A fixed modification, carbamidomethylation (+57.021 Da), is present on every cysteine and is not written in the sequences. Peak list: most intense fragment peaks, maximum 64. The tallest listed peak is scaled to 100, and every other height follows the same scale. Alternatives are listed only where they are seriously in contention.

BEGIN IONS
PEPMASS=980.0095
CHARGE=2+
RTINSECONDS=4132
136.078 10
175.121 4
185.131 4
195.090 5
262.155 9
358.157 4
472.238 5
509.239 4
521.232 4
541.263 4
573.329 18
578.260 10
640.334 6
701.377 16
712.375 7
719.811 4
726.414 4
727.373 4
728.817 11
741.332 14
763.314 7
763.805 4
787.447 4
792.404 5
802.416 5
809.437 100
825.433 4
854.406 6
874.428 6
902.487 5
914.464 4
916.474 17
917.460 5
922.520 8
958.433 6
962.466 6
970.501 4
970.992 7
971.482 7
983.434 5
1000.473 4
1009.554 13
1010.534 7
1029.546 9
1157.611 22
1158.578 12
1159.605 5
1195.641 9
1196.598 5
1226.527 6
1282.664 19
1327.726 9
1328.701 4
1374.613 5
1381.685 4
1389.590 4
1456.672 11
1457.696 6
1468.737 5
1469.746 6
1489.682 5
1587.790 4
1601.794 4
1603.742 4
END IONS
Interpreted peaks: y1 = 175.121; y2 = 262.155; y6 = 712.375; y7 = 809.437; y8 = 922.520; y9 = 1009.554; y10 = 1195.641; y11 = 1282.664; y7-17 = 792.404; b5-18 = 472.238; prec-18^2 = 970.501; prec-17^2 = 970.992
Call: STTSLSVSWSIPPPQQSR picked at isotope +1, 0.90
Modified residues: none; Monoisotopic mass: 1956.9905 Da; Matched intensity: 35%; Bond coverage: 8 of 17; Neutral mass: 1958.004 Da (M+1 peak); Order not fixed by the main ion series: S1-V7, P13-Q16

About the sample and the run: Derived from Homo sapiens. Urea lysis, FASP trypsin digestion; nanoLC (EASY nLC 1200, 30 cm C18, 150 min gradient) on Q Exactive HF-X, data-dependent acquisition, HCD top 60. Protein cleavage by trypsin. Tandem mass spectra were obtained by HCD.